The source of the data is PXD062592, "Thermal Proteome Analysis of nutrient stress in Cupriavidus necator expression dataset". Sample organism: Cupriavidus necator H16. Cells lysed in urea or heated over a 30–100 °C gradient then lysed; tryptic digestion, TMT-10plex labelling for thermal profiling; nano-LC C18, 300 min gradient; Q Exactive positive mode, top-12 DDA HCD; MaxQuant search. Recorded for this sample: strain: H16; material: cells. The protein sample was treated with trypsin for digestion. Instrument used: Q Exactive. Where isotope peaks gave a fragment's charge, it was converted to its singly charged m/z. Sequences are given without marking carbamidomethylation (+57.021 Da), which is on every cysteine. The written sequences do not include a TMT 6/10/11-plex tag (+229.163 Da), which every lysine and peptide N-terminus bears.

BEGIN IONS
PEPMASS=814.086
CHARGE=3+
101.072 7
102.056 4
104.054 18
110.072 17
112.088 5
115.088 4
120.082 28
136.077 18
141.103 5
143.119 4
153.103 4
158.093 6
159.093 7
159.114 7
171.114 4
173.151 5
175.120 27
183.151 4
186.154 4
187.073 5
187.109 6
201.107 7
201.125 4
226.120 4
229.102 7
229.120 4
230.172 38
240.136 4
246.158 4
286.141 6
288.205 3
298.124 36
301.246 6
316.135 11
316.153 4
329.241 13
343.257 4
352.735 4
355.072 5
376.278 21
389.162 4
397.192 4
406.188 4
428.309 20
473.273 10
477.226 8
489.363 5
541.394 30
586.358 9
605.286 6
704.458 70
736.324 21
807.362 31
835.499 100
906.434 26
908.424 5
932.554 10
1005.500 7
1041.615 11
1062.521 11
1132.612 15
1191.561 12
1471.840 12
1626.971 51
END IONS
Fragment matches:
m/z 835.50: b5+
m/z 704.46: b4+
m/z 230.17: tag ion
m/z 298.12: internal-PMS-H2O
m/z 807.36: y7+
m/z 541.39: b3+
m/z 175.12: y1+
m/z 906.43: y8+
m/z 736.32: y6+
m/z 428.31: b2+
m/z 104.05: Imm-M
m/z 136.08: Imm-Y
m/z 1132.61: b8-H2O+
m/z 329.24: b1+
m/z 1191.56: y11+
m/z 316.14: internal-PMS
m/z 1062.52: y10+
m/z 932.55: b6+
m/z 477.23: y4+
m/z 1005.50: y9+
m/z 101.07: Imm-Q
m/z 229.10: internal-MP
m/z 159.11: internal-SV-CO
m/z 201.11: internal-MP-CO
m/z 286.14: internal-VEG
m/z 605.29: y5+
m/z 187.11: internal-SV
m/z 301.25: a1+
m/z 158.09: y1-NH3+
m/z 112.09: Imm-R-NH3
m/z 187.07: internal-EG
m/z 171.11: internal-VA
m/z 102.06: Imm-E
m/z 406.19: y3+
m/z 201.13: internal-VE-CO
m/z 229.12: internal-VE
m/z 143.12: internal-VA-CO
m/z 389.16: y3-NH3+
m/z 246.16: y2+
m/z 316.15: internal-SVE
Putative peptide: VVIYMPMSVEGVVAMQACAR (99%)
Molecular formula: C103[13C]4H179N26[15N]O29S4; Bond coverage: 17 of 19